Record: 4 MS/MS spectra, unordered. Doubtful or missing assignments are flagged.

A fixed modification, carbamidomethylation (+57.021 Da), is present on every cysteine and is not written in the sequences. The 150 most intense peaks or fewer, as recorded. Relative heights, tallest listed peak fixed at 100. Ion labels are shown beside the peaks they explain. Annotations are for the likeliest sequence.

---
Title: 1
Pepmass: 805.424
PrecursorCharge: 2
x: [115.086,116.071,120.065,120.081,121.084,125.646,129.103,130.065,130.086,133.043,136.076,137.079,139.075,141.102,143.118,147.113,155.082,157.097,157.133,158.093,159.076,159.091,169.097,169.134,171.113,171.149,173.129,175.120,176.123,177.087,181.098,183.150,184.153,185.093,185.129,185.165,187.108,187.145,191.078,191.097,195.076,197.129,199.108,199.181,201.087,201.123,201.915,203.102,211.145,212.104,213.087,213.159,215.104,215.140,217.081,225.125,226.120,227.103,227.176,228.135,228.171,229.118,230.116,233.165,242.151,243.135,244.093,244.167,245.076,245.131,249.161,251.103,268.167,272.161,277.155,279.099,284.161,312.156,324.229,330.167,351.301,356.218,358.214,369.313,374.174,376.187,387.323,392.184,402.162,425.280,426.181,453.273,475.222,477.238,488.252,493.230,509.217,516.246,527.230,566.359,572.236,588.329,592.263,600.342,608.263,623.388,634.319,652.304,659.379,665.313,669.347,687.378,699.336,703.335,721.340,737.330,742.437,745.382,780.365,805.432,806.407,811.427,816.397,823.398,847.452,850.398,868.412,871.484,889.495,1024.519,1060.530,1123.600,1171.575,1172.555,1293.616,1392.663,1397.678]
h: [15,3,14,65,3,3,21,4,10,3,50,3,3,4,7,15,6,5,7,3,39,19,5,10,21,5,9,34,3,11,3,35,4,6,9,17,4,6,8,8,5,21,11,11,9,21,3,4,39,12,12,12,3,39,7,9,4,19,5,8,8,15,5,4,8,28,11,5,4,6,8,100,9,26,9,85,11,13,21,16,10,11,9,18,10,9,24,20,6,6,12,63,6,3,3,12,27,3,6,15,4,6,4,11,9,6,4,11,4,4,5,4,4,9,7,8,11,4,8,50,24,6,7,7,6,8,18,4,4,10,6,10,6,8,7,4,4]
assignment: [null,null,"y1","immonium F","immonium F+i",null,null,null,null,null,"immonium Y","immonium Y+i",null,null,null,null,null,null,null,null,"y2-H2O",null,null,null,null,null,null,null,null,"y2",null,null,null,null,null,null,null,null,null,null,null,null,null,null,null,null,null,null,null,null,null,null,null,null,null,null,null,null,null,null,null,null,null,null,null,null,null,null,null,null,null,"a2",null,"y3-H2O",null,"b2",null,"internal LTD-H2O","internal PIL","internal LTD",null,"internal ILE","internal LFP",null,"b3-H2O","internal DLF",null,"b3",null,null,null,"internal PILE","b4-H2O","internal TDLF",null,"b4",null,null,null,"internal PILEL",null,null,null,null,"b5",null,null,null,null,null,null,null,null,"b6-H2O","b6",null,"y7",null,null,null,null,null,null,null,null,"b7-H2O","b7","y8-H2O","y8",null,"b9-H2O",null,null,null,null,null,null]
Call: DYLTDLFPILELGT (secure)
Calculated mass: 1608.8287 Da; Matched intensity: 39%; Bonds covered: 8 of 13; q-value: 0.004; Order not shown by the fragments: D1-Y2, P8-L12

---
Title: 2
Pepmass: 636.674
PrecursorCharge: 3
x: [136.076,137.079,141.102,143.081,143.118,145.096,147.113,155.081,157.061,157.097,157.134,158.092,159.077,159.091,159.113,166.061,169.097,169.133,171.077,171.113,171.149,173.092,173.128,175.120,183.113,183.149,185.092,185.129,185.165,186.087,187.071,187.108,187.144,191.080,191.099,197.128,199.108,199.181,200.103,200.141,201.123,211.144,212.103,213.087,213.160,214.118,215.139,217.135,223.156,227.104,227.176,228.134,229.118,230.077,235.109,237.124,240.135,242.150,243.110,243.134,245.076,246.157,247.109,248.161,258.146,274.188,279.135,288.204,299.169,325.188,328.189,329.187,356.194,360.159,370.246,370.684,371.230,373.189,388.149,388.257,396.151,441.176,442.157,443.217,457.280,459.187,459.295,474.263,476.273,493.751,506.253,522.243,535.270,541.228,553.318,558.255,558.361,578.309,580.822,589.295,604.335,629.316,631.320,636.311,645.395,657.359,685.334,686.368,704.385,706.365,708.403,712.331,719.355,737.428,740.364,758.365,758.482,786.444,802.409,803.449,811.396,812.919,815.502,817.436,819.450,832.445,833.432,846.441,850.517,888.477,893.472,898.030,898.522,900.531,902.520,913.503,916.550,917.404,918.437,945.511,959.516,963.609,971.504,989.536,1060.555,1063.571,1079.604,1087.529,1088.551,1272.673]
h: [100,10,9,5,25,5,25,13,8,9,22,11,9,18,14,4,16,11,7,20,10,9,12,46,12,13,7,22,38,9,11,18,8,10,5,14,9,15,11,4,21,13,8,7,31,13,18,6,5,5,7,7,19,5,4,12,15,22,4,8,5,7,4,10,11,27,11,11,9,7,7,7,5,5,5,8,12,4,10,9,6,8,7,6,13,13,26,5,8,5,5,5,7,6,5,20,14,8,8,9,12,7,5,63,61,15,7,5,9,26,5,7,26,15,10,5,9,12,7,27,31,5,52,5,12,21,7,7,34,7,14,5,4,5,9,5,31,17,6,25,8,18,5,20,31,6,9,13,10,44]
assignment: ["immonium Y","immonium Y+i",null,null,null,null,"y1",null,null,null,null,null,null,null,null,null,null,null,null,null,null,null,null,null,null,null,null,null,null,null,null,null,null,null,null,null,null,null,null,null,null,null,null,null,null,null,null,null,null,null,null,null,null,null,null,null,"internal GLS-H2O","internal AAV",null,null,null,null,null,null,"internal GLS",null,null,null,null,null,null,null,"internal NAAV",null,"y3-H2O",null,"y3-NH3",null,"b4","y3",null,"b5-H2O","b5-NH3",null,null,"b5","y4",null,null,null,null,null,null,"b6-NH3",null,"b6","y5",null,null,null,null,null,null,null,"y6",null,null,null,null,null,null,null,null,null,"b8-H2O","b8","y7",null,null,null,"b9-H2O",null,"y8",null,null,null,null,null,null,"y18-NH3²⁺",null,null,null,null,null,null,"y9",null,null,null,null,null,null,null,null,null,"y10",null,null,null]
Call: N(+0.98)SNAAVVTAYTGLSVAQLK (uncertain) or NSN(+0.98)AAVVTAYTGLSVAQLK (uncertain)
Too few site-determining ions to place the modification firmly.

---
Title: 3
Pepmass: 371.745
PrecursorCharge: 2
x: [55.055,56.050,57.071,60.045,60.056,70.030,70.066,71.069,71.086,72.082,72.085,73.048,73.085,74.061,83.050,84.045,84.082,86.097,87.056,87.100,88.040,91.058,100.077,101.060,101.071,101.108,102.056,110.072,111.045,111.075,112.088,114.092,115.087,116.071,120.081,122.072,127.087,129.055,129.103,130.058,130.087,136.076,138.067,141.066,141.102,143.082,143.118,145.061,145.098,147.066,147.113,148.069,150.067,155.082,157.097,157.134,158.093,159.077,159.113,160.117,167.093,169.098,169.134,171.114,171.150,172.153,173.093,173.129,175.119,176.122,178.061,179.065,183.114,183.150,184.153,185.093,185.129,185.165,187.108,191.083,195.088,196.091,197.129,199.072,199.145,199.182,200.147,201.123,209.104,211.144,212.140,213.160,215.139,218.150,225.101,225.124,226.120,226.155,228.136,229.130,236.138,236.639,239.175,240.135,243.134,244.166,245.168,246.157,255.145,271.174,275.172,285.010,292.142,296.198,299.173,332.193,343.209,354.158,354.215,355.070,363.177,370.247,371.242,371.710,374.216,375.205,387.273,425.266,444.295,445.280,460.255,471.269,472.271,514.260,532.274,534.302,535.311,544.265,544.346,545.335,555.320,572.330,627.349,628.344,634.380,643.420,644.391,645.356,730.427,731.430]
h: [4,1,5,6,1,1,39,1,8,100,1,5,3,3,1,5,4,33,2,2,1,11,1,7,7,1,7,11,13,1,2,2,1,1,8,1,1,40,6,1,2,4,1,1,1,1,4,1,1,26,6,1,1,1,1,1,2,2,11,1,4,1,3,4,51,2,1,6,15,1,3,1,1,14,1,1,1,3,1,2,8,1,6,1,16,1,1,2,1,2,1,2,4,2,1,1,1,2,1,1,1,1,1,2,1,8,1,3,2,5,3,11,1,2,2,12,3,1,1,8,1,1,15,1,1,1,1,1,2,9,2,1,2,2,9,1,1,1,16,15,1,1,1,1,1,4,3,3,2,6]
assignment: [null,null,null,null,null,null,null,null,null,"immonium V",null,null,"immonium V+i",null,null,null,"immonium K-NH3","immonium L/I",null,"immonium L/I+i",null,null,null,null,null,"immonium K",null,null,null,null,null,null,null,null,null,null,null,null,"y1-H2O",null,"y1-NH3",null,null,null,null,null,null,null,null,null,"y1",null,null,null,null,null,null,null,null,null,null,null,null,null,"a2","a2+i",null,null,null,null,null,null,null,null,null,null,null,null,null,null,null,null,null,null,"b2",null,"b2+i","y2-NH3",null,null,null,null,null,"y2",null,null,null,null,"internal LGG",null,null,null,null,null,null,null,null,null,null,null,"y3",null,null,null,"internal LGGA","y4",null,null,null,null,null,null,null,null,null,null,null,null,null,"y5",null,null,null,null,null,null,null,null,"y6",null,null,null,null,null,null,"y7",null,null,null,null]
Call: VVVLGGAK (probable)
Calculated mass: 741.4749 Da; Matched intensity: 37%; Bonds covered: 7 of 7; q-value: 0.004; Order not shown by the fragments: none

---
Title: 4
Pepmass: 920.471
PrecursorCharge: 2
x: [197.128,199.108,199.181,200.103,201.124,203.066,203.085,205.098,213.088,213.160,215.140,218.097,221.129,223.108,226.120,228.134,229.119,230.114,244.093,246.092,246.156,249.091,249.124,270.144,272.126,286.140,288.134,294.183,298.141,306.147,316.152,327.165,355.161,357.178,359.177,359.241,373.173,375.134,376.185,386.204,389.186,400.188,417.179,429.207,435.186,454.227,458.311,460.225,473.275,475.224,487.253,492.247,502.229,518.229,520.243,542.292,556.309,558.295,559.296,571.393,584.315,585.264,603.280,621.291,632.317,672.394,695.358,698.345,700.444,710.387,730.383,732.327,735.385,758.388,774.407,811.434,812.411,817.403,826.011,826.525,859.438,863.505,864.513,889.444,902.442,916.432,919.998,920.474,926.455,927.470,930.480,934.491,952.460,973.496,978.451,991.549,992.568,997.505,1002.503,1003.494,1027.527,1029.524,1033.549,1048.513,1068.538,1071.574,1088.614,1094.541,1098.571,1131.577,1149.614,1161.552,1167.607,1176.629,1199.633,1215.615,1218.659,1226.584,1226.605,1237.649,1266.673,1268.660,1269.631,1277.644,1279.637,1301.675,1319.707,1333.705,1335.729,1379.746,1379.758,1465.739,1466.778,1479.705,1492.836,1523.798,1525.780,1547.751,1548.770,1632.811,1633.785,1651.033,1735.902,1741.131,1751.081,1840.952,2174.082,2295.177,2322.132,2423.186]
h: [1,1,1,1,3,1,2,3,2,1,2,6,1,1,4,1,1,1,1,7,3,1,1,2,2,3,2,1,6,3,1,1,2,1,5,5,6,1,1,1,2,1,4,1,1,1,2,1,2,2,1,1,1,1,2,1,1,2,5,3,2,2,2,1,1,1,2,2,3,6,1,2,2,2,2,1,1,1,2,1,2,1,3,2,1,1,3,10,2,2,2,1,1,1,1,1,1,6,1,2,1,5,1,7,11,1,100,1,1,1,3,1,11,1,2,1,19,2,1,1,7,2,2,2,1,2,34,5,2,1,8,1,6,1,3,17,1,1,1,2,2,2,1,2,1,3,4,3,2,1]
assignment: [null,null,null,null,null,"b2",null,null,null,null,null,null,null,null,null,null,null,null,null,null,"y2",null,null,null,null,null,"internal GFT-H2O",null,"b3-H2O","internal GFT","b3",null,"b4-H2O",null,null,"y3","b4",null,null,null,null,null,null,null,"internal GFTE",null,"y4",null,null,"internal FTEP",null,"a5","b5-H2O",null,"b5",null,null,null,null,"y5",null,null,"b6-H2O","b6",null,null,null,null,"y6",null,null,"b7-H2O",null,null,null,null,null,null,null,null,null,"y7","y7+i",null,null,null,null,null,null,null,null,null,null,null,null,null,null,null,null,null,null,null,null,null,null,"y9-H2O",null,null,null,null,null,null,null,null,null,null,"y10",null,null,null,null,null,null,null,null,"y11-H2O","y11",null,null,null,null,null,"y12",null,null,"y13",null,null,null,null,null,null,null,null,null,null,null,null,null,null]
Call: DSIGFTEPQ(+0.98)YELVLAR as its M+1 isotope (favoured) or DSIGFTEPQYELVLAR as its M+2 isotope (outside chance)
Either deamidation, or the instrument picked a heavier isotope.

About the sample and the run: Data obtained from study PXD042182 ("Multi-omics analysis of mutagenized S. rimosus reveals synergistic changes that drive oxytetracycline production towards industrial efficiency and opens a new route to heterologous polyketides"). The sample originates from Streptomyces rimosus subsp. rimosus. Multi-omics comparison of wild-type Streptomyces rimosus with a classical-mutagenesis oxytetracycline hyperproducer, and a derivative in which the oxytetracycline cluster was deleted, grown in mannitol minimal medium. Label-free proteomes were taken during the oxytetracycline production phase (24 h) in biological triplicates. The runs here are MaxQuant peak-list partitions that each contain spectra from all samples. Proteins were digested with trypsin. Source instrument: Q Exactive HF. The software merged each recognised isotope cluster into one peak at charge 1.